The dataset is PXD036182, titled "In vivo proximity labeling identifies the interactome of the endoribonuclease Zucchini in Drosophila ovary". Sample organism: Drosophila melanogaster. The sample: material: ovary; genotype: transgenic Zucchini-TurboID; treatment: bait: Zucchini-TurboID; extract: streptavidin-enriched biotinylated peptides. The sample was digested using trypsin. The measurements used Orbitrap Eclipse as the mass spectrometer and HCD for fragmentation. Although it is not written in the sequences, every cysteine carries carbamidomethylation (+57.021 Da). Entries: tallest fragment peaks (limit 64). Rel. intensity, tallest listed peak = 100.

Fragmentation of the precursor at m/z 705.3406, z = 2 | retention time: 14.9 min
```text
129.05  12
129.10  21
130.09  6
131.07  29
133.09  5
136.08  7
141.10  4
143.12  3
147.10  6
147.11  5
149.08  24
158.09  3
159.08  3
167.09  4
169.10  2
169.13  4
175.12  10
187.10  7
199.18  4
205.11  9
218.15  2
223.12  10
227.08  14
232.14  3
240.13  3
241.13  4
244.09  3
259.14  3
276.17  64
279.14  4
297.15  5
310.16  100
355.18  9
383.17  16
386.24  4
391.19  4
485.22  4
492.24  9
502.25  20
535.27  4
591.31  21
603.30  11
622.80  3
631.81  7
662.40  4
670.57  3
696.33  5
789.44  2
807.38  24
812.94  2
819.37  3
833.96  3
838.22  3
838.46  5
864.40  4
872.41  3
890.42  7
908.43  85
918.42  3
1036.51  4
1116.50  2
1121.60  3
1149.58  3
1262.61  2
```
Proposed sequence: FK(+226.08)TTDVTDTR (probable, 90%)
PTMs: biotinylation on K2; Protein's organism: Drosophila melanogaster; Neutral mass: 1408.667 Da
Marked peaks: 175.12 y1, 276.17 y2, 391.19 y3, 492.24 y4, 591.31 y5, 807.38 y7, 908.43 y8, 1262.61 y9, 631.81 y9^2+, 502.25 b2, 603.30 b3, 819.37 b5, 158.09 y1-17, 259.14 y2-17, 890.42 y8-18, 622.80 y9-18^2+, 485.22 b2-17, 1116.50 b8-18, 696.33 precursor-18^2+